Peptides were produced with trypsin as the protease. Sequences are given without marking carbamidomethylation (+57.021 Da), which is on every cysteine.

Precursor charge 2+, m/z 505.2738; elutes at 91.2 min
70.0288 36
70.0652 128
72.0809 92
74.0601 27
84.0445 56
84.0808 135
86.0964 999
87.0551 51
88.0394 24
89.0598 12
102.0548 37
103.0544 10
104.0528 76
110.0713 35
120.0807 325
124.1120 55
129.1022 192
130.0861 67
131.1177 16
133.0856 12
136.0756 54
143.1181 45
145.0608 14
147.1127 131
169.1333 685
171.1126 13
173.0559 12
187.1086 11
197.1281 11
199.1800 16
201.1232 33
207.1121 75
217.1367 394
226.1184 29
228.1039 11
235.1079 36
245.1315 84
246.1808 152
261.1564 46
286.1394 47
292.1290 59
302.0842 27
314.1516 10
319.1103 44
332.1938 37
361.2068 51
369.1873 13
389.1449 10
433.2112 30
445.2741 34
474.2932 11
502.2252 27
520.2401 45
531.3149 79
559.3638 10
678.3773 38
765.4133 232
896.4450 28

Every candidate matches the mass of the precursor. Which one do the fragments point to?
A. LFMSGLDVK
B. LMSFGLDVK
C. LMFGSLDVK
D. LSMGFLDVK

Candidate B.

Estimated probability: 99%
Assigned peaks: imm V = 72.0809, imm K-17 = 84.0808, imm L/I = 86.0964, imm D = 88.0394, imm M = 104.0528, imm F = 120.0807, y1-18 = 129.1022, y1-17 = 130.0861, GL-28 internal = 143.1181, y1 = 147.1127, GL internal = 171.1126, SF-28 internal = 207.1121, a2 = 217.1367, SF internal = 235.1079, b2 = 245.1315, y2 = 246.1808, GLD internal = 286.1394, SFG internal = 292.1290, b3-18 = 314.1516, y3 = 361.2068, FGLD internal = 433.2112, y4 = 474.2932, y5 = 531.3149, y6 = 678.3773, y7 = 765.4133, y8 = 896.4450